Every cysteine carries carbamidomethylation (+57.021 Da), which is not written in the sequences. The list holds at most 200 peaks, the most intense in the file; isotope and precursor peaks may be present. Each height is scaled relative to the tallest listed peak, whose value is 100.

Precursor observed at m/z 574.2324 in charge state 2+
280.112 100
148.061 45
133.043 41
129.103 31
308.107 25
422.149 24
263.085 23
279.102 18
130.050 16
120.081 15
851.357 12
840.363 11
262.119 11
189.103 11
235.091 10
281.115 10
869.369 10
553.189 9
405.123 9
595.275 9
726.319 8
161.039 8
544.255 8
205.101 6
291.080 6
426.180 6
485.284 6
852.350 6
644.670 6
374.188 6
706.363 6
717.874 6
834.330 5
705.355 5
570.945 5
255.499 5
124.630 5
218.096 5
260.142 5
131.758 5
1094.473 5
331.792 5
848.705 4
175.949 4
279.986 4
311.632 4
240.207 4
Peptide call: CFNMKSTME (almost certain)
Calculated monoisotopic mass: 1146.4508 Da
Mass error: -0.5 ppm
Intensity explained: 67%
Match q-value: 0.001
Observed mass: 1146.450 Da
Termini: one end was not made by the enzyme
Order not shown by the fragments: C1-F2, K5-T7
Interpreted peaks: imm. F = 120.081, y1-H2O = 130.050, a1 = 133.043, y1 = 148.061, int(MK) = 260.142, int(FN) = 262.119, y2 = 279.102, a2 = 280.112, a2 isotope = 281.115, b2 = 308.107, int(NMK) = 374.188, b3-NH3 = 405.123, b3 = 422.149, b7-H2O 2+ = 426.180, b4 = 553.189, y5 = 595.275, y6 = 726.319, y7 = 840.363, b7-H2O = 851.357, b7-NH3 = 852.350, b7 = 869.369

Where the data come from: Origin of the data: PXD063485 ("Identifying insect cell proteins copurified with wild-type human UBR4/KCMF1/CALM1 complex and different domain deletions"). The sample was sourced from Trichoplusia ni. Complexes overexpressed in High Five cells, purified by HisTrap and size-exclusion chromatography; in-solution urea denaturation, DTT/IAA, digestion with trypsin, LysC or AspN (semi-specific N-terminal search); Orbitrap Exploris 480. Sample details: strain: High Five cells; material: purified recombinant human UBR4/KCMF1/CALM1 complex with copurified insect proteins; extract: HisTrap affinity and size-exclusion purification. The sample was digested using Asp-N. Spectra from Orbitrap Exploris 480, fragmentation method HCD.